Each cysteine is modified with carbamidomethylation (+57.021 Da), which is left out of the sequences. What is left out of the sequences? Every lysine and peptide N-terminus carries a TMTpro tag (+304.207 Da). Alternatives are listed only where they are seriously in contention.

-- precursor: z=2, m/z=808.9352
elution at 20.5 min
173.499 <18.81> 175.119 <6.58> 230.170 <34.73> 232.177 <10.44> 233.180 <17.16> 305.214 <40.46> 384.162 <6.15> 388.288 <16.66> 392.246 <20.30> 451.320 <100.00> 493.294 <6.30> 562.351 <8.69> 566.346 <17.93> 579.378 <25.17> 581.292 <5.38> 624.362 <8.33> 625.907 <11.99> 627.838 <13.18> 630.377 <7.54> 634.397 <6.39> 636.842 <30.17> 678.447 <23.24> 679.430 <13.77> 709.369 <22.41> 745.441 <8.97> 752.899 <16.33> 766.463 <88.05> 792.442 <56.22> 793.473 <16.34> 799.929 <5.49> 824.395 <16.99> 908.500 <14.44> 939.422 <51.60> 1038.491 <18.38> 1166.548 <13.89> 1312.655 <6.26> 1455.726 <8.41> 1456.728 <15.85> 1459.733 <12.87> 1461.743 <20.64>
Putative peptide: STTDDDVQK (99%)
PTMs: only the fixed ones | Chemical formula: C55[13C]14H115N13[15N]4O26 | Theoretical neutral mass: 1615.8550 Da | Share of listed intensity explained: 48% | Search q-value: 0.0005 | Stretches of unproven order: T3-D4
Peak labels: {"intact tag": 305.214, "b1": 392.246, "y1": 451.320, "b2": 493.294, "y2-NH3": 562.351, "a3": 566.346, "y2": 579.378, "y3": 678.447, "b4": 709.369, "y4": 793.473, "prec-H2O++": 799.929, "b5": 824.395, "y5": 908.500, "b6": 939.422, "b7": 1038.491, "b8": 1166.548}

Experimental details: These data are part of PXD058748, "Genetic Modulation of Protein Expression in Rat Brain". Species: Rattus norvegicus. Recorded for this sample: material: whole brain. Enzyme: trypsin. Mass spectrometer Orbitrap Fusion, fragmentation HCD.